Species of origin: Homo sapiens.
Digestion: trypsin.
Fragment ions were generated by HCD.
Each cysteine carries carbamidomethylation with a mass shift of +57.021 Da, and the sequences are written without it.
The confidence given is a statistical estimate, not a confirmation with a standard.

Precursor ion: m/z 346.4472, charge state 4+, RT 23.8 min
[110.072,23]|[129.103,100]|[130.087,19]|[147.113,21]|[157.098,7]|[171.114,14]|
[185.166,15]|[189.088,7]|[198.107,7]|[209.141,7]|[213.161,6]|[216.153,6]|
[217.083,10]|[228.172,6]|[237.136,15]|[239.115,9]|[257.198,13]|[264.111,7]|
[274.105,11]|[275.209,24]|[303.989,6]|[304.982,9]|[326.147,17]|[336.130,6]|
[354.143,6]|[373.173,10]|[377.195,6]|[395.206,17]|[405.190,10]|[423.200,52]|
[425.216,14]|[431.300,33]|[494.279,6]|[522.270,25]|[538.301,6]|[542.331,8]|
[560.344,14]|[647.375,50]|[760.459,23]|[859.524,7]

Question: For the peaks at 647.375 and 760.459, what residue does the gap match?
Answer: A residue mass of 113.084, that of leucine or isoleucine (L/I), matches the observed gap of 113.084.

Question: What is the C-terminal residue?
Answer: K = lysine.

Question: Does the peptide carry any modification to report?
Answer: No, nothing to report.

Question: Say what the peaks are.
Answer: 110.072 imm. H, 129.103 y1-H2O+, 130.087 y1-NH3+, 147.113 y1+, 171.114 a2+, 216.153 y4++, 257.198 y2-H2O+, 274.105 internal SEG, 275.209 y2+, 326.147 internal STH, 373.173 internal SEGV, 423.200 internal PSTH, 425.216 internal STHV, 431.300 y4+, 522.270 internal PSTHV, 542.331 y5-H2O+, 560.344 y5+, 647.375 y6+, 760.459 y7+, 859.524 y8+

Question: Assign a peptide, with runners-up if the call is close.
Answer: TPSTHVLSEGVKK
Confidence: 0.99

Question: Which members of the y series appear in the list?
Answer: y1, y2, y4, y5, y6, y7 and y8.